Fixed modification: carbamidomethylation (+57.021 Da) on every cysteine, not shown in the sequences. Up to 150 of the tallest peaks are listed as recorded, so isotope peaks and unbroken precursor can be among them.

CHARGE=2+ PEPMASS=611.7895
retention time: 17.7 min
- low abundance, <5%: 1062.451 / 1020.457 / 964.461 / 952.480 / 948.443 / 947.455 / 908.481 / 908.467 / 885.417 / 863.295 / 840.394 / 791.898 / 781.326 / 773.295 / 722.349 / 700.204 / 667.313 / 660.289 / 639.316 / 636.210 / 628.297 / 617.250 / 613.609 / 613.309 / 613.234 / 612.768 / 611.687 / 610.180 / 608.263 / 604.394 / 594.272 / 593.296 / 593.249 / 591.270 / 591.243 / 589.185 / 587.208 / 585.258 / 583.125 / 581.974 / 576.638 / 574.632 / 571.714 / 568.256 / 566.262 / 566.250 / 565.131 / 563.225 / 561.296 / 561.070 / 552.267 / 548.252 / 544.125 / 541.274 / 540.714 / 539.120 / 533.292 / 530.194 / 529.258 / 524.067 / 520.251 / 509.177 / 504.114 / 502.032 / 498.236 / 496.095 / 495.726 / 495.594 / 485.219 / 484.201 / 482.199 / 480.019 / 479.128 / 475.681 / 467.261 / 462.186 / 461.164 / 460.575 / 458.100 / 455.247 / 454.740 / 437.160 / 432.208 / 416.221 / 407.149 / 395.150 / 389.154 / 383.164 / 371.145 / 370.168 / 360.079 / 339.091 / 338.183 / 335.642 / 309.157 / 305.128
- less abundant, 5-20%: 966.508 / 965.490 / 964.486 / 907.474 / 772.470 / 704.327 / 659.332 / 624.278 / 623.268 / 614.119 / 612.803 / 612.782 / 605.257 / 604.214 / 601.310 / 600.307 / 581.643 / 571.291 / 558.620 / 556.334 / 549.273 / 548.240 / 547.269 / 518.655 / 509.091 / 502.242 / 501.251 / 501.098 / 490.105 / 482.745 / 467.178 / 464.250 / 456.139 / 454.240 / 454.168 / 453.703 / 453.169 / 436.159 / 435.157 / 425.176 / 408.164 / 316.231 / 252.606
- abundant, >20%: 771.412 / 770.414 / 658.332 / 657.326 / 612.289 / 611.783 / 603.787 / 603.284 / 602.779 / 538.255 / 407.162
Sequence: EEGHIGVYYR [99%]
Modifications: none; Elemental formula: C55H79N15O17; Calculated monoisotopic mass: 1221.5778 Da; Precursor error: -10.9 ppm; Share of listed intensity explained: 49%; Observed mass: 1221.564 Da; Residues the ladder does not order: Y9-R10
Annotation: 338.18 [y2] | 501.25 [y3] | 600.31 [y4] | 657.33 [y5] | 770.41 [y6] | 907.47 [y7] | 454.24 [y7^2] | 964.49 [y8] | 482.75 [y8^2] | 547.27 [y9^2] | 453.17 [b4] | 566.26 [b5] | 623.27 [b6] | 722.35 [b7] | 885.42 [b8] | 947.46 [y8-17] | 538.26 [y9-18^2] | 435.16 [b4-18] | 548.24 [b5-18] | 605.26 [b6-18] | 704.33 [b7-18] | 425.18 [a4] | 602.78 [prec-18^2] | 603.28 [prec-17^2] | 454.17 [b4 M+1] | 454.74 [y7^2 M+1] | 601.31 [y4 M+1] | 603.79 [prec-17^2 M+1] | 658.33 [y5 M+1] | 659.33 [y5 M+2] | 771.41 [y6 M+1] | 908.48 [y7 M+1] | 965.49 [y8 M+1]

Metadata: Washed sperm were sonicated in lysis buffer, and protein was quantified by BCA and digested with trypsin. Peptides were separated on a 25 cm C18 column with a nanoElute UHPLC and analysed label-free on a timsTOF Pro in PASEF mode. The sample: organism: Macaca fascicularis; material: sperm. The digesting enzyme was trypsin. The mass spectrometer was timsTOF Pro.